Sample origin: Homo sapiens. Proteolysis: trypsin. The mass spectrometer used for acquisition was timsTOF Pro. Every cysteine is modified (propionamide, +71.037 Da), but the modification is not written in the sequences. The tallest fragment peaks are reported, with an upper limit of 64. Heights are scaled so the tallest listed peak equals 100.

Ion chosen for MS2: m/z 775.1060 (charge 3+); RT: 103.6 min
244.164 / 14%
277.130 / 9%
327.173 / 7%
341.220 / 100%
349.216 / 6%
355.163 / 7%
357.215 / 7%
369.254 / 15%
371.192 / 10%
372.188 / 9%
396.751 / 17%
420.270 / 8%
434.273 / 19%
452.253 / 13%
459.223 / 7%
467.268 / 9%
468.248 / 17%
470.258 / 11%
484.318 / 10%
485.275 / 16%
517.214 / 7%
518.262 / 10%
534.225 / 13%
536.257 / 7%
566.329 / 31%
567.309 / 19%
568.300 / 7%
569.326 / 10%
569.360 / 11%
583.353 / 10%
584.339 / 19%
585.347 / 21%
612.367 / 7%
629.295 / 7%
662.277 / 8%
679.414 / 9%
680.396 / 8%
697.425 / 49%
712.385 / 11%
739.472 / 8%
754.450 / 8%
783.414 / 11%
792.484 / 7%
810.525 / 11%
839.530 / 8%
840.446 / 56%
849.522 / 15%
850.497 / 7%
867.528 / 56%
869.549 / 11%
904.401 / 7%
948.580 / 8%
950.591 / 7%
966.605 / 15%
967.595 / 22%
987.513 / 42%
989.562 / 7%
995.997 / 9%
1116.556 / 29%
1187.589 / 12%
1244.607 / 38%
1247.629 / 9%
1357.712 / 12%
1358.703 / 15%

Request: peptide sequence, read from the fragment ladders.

The precursor ion at m/z 775.1060 carries charge 3+, so its neutral mass is 2322.296 Da.

Start at 19.018 (water plus a proton) and follow the y series from the C-terminus:
y2 244.164: +225.146 = a gap that could be K + P
y3 341.220: +97.056 = P
y4 470.258: +129.038 = E
y5 583.353: +113.095 = L/I
y6 712.385: +129.032 = E
y7 783.414: +71.029 = A
y8 840.446: +57.032 = G
y9 987.513: +147.067 = F
y10 1116.556: +129.043 = E
y11 1187.589: +71.033 = A
y12 1244.607: +57.018 = G
Gap between the last y ion and the whole peptide (MH+): 1078.70 = a stretch that the mass alone does not identify

From the N-terminus, the b series, with one proton (1.007) as its origin:
b ion 372.188: +371.181 = a stretch that the mass alone does not identify
b ion 485.275: +113.087 = L/I
b ion 584.339: +99.064 = V
b ion 697.425: +113.086 = L/I
b ion 810.525: +113.100 = L/I
b ion 867.528: +57.003 = G
b ion 966.605: +99.077 = V

b 966.605 plus y 1244.607 differs from the neutral mass plus two protons by 113.10 = L/I

From these steps alone: [371.181]LVLLGVLGAEFGAELEP[225.146]. Read L as L or I.

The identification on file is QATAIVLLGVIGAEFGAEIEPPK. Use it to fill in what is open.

371.181: QATA, 371.180 by calculation
225.146: PK, 225.148 by calculation
Peptide mass: 2322.283 Da (calculated).

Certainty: 99%
Ions assigned:
| m/z | ion |
|---|---|
| 244.164 | y(2)+ |
| 341.220 | y(3)+ |
| 355.163 | b(4)-NH3+ |
| 357.215 | int ATAI |
| 371.192 | int IGAE |
| 372.188 | b(4)+ |
| 452.253 | y(4)-H2O+ |
| 467.268 | b(5)-H2O+ |
| 468.248 | b(5)-NH3+ |
| 470.258 | y(4)+ |
| 485.275 | b(5)+ |
| 566.329 | b(6)-H2O+ |
| 567.309 | b(6)-NH3+ |
| 583.353 | y(5)+ |
| 584.339 | b(6)+ |
| 679.414 | b(7)-H2O+ |
| 680.396 | b(7)-NH3+ |
| 697.425 | b(7)+ |
| 712.385 | y(6)+ |
| 783.414 | y(7)+ |
| 792.484 | b(8)-H2O+ |
| 810.525 | b(8)+ |
| 839.530 | a(9)+ |
| 840.446 | y(8)+ |
| 849.522 | b(9)-H2O+ |
| 850.497 | b(9)-NH3+ |
| 867.528 | b(9)+ |
| 948.580 | b(10)-H2O+ |
| 966.605 | b(10)+ |
| 987.513 | y(9)+ |
| 1116.556 | y(10)+ |
| 1187.589 | y(11)+ |
| 1244.607 | y(12)+ |
| 1357.712 | y(13)+ |
| 1358.703 | y(13)+ isotope |